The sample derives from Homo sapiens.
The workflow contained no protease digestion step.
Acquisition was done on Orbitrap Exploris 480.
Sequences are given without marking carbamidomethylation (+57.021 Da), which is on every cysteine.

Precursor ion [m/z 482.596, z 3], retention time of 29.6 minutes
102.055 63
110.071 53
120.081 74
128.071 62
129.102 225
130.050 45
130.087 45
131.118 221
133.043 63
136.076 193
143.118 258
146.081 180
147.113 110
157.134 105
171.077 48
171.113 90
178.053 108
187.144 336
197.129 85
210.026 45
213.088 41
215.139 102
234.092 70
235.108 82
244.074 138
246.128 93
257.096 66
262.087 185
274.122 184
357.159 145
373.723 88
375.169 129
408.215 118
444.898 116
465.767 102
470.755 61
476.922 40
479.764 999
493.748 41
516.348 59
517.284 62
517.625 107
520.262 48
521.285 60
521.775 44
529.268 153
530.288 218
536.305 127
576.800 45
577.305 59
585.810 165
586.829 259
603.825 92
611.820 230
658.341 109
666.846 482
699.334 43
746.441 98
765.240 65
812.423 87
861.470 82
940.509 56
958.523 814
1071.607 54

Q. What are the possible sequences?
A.
* ICTLPDTEKQIK | 99%

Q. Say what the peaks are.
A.
y8^2 479.764
y8 958.523
y11^2 666.846
internal TL-CO 187.144
y10^2 586.829
y1-H2O 129.102
internal CT 262.087
b2 274.122
b3-H2O 357.159
internal CT-H2O 244.074
b3 375.169
y9^2 536.305
y11^3 444.898
y1 147.113
internal TL 215.139
y6 746.441
a2 246.128
y6^2 373.723
internal TL-H2O 197.129
y7 861.470
internal CT-CO 234.092
imm C(cam) 133.043
imm E 102.055
y8-H2O^2 470.755
y4 516.348
y8-H2O 940.509
y9 1071.607
y1-NH3 130.087
internal PDTEKQ 699.334
internal PD 213.088
precursor-NH3^3 476.922